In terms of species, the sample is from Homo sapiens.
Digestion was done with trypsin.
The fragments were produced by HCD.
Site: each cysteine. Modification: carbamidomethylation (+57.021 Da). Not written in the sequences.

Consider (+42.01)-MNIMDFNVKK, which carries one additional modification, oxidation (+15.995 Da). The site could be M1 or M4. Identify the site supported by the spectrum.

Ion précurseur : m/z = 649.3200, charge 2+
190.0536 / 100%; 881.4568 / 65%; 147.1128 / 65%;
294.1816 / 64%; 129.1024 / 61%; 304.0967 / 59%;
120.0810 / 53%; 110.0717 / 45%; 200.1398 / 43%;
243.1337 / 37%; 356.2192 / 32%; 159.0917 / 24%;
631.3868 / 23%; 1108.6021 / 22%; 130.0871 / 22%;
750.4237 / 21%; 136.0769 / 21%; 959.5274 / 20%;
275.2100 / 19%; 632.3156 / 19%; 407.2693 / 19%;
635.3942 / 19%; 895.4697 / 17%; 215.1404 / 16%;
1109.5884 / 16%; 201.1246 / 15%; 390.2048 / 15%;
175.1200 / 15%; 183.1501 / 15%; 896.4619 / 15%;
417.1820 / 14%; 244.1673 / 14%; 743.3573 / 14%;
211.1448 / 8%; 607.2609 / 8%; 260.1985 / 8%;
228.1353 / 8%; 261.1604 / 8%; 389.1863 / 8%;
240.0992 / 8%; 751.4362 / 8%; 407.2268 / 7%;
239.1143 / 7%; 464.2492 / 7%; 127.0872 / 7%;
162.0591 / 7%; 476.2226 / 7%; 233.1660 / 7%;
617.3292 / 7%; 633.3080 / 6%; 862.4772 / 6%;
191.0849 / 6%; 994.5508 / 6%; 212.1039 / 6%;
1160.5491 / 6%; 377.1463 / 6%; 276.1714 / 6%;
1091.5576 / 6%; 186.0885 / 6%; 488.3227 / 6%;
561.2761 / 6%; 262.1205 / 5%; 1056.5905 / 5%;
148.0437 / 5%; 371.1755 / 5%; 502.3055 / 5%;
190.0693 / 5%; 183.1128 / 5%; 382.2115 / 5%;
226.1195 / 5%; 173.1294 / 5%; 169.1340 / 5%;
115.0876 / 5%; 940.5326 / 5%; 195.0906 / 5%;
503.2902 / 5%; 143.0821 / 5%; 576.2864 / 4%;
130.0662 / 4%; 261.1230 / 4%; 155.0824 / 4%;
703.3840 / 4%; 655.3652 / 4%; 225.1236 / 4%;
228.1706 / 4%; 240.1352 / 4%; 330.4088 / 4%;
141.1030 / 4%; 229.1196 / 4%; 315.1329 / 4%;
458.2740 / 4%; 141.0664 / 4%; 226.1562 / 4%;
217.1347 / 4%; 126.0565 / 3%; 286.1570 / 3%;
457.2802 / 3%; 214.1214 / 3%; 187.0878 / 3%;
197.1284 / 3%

Supporting ion data: b1+ at 190.0536, b2+ at 304.0967 and y7+ at 881.4568. Fit: M1, not M4. Assigned site M1: (+42.01)-M(+15.99)NIMDFNVKK.

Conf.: near certain
Fragment assignments:
ion	m/z
y1+	147.1128
y2+	275.2100
y4+	488.3227
y5+	635.3942
y6+	750.4237
y7+	881.4568
y8+	994.5508
y9+	1108.6021
b1+	190.0536
b2+	304.0967
b3+	417.1820
y1-H2O+	129.1024
y1-NH3+	130.0871
y9-NH3+	1091.5576
b2-CH4SO+	240.0992
a1+	162.0591
a3+	389.1863
internal-DFN	377.1463
immonium F	120.0810